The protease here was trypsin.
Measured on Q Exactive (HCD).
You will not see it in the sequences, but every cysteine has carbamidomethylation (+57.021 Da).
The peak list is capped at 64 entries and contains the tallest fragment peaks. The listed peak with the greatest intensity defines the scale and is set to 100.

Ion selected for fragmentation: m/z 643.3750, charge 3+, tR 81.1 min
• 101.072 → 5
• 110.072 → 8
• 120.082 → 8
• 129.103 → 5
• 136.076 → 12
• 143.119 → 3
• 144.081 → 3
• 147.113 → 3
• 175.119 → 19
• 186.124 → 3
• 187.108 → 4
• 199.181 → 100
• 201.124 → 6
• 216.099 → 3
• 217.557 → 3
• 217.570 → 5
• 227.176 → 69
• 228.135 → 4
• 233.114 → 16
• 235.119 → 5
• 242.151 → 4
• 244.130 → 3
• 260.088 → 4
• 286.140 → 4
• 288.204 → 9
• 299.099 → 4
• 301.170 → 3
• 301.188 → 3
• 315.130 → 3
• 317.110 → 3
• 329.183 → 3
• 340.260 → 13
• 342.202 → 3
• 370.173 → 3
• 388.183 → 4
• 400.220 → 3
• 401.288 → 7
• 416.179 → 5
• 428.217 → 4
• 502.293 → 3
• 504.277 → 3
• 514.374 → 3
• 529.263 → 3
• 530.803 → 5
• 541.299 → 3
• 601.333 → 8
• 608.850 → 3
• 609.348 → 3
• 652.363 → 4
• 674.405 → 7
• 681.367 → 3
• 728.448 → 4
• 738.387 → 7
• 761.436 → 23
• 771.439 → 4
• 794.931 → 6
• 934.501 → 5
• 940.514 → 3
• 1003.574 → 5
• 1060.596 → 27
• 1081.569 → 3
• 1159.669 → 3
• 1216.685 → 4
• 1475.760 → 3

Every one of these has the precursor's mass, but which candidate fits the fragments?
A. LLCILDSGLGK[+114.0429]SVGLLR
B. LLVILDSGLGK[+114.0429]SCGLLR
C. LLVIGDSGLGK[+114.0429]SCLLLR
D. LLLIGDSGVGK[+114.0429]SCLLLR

D fits best. For the b and y ions, the match counts are 5 for A, 4 for B, 11 for C and 19 for D.

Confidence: 0.99
Interpreted peaks: {"199.181": "a2+", "227.176": "b2+", "1060.596": "y8+", "761.436": "y6+", "175.119": "y1+", "340.260": "b3+", "288.204": "y2+", "401.288": "y3+", "674.405": "y5+", "738.387": "y13++", "794.931": "y14++", "1003.574": "y7+", "530.803": "y8++", "260.088": "int. GDS", "652.363": "y11++", "1216.685": "y10+", "286.140": "int. IGD", "317.110": "int. GDSG", "609.348": "y10++ iso1", "514.374": "y4+", "1475.760": "y13+", "244.130": "int. SGV", "1159.669": "y9+", "502.293": "y7++", "608.850": "y10++"}